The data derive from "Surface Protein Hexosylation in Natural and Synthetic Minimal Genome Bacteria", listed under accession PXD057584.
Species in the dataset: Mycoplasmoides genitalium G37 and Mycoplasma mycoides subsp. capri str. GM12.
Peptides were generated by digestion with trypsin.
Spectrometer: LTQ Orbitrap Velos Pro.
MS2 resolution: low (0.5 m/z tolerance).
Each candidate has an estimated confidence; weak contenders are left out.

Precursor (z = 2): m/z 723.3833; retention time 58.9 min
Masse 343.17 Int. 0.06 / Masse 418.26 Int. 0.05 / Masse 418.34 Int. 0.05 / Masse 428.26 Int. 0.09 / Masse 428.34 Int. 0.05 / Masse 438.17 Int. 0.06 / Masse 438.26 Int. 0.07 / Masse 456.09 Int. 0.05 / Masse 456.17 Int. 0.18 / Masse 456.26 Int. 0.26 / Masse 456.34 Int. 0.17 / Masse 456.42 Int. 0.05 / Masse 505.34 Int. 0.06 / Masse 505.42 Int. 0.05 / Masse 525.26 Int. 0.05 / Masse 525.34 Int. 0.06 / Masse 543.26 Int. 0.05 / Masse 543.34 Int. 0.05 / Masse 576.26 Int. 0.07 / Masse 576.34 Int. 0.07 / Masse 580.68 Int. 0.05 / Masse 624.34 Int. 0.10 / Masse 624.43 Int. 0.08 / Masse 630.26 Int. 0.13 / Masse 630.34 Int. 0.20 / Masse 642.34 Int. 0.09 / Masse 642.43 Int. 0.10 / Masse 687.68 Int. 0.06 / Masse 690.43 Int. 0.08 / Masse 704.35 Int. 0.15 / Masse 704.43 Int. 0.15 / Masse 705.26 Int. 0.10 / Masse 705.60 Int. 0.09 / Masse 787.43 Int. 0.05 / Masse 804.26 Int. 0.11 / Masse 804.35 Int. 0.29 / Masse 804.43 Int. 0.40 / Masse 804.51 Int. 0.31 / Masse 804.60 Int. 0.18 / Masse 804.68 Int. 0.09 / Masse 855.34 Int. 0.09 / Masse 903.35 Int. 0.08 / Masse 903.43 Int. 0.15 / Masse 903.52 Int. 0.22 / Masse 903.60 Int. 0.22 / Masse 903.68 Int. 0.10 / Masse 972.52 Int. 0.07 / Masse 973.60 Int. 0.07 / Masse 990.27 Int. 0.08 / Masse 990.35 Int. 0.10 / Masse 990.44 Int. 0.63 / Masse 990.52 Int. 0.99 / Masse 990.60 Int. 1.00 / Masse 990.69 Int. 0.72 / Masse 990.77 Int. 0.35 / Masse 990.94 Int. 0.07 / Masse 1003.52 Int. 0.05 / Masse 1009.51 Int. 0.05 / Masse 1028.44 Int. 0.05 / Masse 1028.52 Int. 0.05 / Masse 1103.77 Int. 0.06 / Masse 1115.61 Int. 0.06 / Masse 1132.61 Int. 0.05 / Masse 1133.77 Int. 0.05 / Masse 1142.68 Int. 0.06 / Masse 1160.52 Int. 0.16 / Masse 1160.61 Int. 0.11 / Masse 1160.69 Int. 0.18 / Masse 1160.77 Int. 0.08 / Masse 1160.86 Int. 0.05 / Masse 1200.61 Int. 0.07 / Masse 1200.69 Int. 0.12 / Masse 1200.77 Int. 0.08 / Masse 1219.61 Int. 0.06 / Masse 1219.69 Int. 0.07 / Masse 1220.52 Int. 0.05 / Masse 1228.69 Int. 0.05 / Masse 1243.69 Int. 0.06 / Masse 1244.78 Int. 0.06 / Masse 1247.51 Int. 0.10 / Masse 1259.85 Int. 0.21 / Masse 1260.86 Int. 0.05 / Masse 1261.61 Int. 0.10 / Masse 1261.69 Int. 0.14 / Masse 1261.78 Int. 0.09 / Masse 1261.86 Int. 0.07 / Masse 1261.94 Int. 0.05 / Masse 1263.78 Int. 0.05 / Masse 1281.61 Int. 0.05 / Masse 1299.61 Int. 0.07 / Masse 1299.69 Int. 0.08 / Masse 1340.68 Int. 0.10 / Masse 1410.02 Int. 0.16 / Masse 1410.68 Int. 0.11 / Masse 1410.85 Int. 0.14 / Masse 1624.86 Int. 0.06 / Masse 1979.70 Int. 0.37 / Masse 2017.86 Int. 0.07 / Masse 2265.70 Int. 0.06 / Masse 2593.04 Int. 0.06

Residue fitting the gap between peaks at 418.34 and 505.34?
For a gap of 87.00, the match is serine (S), with residue mass 87.03.

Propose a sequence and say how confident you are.
* ADVGISVNNASSLAK (99%)

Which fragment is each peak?
343.17: b4
418.34: y4
428.26: a5
438.26: b5-H2O
456.26: b5
505.34: y5
525.34: b6-H2O
543.34: b6
576.26: y6
624.34: b7-H2O
630.34: y13^2+
642.43: b7
690.43: y7
787.43: y8-NH3
804.43: y8
903.52: y9
972.52: y10-H2O
973.60: y10-NH3
990.60: y10
1028.52: b11
1103.77: y11
1115.61: b12
1142.68: y12-H2O
1160.69: y12
1200.69: a13
1228.69: b13
1259.85: y13
1260.86: y13 M+1
1281.61: b14-H2O
1299.69: b14